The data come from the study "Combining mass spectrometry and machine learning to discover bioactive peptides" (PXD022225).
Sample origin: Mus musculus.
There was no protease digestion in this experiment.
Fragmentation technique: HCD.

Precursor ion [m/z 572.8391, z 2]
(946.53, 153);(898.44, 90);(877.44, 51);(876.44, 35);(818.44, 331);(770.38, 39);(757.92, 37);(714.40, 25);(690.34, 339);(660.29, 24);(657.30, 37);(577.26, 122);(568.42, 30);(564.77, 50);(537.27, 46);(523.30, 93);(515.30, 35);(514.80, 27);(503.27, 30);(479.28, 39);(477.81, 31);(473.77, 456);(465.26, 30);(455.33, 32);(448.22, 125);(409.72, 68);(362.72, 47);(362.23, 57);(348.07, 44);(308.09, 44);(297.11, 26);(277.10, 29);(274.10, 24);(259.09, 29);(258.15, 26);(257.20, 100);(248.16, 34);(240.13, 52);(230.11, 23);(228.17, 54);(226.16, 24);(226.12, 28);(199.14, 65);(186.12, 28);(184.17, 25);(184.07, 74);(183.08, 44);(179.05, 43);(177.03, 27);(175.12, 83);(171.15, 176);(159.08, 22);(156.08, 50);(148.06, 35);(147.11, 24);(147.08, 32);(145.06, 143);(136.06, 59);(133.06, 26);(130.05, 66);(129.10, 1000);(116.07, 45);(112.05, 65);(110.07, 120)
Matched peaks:
- y4, 448.22
- y5, 577.26
- y6, 690.34
- y7, 818.44
- y7 2+, 409.72
- y8, 946.53
- y8 2+, 473.77
- y9 2+, 523.30
- b2, 199.14
- b4, 455.33
- b5, 568.42
- b8 2+, 477.81
- y8-NH3 2+, 465.26
- a2, 171.15
Putative peptide: VVKKIETRDG, 99%
Chemical formula: C49H89N15O16; Error: +2.2 ppm; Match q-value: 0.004; Protein match: Keratin, type II cytoskeletal 8 (Krt8, P11679); Species: Mus musculus; Residues the ladder does not order: T7-R8, D9-G10